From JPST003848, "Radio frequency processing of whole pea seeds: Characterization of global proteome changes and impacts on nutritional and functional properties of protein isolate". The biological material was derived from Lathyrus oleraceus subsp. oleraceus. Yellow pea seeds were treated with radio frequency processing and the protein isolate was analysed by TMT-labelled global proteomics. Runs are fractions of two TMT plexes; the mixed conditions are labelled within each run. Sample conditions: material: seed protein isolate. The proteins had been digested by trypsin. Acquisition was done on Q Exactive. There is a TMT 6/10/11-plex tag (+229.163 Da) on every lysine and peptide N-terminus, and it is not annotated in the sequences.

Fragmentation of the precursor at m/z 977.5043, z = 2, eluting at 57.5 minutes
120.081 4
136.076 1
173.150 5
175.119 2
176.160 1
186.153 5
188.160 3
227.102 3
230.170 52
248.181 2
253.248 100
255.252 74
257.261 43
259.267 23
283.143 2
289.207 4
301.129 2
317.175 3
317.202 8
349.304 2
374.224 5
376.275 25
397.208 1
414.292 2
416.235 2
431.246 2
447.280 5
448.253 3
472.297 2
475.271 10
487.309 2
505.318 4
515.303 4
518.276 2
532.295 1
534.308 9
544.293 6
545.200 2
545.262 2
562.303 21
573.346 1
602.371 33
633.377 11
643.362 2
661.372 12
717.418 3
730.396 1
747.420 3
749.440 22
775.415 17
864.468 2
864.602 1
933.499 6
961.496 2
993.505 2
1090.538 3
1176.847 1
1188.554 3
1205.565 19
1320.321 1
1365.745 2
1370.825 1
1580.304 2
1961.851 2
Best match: SGTSVNWEDFPEK - 0.99
Formula: C82[13C]8H134N18[15N]2O28
Theoretical neutral mass: 1952.9886 Da
Mass error: +2.8 ppm
Backbone bonds with an ion: 12 of 12
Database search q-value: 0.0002
Protein: Alpha-1,4 glucan phosphorylase (KIW84_011729, A0A9D5BFS4)
Species: Pisum sativum
Measured neutral mass: 1952.994 Da
Stretches of unproven order: none
Labelled peaks: Imm-F (120.081), tag ion (230.170), a1 (289.207), b1 (317.202), b2 (374.224), y1 (376.275), a3 (447.280), b3 (475.271), y2-H2O (487.309), y2 (505.318), a4 (534.308), b4-H2O (544.293), internal-NWED (545.200), b4 (562.303), y3 (602.371), a5 (633.377), b5-H2O (643.362), b5 (661.372), a6 (747.420), y4 (749.440), b6 (775.415), y5 (864.468), a7 (933.499), b7 (961.496), y6 (993.505), b8 (1090.538), b9 (1205.565)